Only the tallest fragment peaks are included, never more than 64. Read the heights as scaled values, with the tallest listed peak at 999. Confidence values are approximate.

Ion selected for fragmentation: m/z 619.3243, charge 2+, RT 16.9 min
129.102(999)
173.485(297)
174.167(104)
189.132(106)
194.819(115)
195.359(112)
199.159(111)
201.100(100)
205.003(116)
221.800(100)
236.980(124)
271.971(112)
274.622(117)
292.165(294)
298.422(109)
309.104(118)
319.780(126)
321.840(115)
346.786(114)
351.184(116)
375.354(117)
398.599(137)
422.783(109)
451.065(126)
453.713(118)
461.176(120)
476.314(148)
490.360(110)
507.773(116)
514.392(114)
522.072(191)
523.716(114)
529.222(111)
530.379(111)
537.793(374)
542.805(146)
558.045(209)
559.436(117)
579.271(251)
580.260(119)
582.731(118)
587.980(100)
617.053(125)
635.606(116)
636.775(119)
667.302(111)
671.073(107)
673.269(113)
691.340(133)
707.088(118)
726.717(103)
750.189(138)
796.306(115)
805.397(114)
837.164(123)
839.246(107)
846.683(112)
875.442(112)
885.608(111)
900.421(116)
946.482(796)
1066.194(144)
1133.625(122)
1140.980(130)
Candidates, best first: {"KYQDVEQLSK": 0.60}
Peak assignments: 129.102 (y1-H2O), 292.165 (b2), 946.482 (y8)

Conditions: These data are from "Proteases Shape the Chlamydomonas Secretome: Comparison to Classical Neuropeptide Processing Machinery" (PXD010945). The analysed material came from Chlamydomonas reinhardtii. Recorded for this sample: material: soluble secretome of mating gametes; extract: SDS-PAGE gel slice, tryptic digest. Proteins were subjected to digestion with trypsin. Note that the instrument was Orbitrap Fusion.